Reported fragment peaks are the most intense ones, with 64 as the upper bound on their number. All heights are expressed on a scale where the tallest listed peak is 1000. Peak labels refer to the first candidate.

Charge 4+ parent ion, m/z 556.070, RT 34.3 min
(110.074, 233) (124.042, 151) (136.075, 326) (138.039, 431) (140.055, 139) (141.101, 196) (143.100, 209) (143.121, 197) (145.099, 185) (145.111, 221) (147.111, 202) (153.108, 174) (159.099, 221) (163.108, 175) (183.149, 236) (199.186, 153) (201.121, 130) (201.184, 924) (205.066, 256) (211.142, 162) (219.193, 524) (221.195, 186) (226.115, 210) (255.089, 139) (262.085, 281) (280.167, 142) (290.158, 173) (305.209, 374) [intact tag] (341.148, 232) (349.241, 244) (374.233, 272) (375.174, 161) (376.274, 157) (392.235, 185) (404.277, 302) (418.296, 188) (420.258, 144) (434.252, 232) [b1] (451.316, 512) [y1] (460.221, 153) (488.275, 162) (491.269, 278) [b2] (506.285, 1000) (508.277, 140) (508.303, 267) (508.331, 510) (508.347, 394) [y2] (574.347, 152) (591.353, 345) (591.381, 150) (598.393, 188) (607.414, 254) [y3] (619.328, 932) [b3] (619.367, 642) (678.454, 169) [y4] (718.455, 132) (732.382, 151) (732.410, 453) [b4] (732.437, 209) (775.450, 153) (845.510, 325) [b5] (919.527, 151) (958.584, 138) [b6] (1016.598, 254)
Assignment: (itraq8)-EGQILLVPQNFAVGK(itraq8) (90%)
PTMs: an iTRAQ 8-plex tag on the N-terminus and an iTRAQ 8-plex tag on K15
Molecular formula: C88[13C]14H169N25[15N]2O27
Matched intensity: 24%

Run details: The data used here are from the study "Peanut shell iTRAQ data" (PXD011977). Sample: Arachis hypogaea. Proteins were cut into peptides with trypsin. The data come from TripleTOF 5600.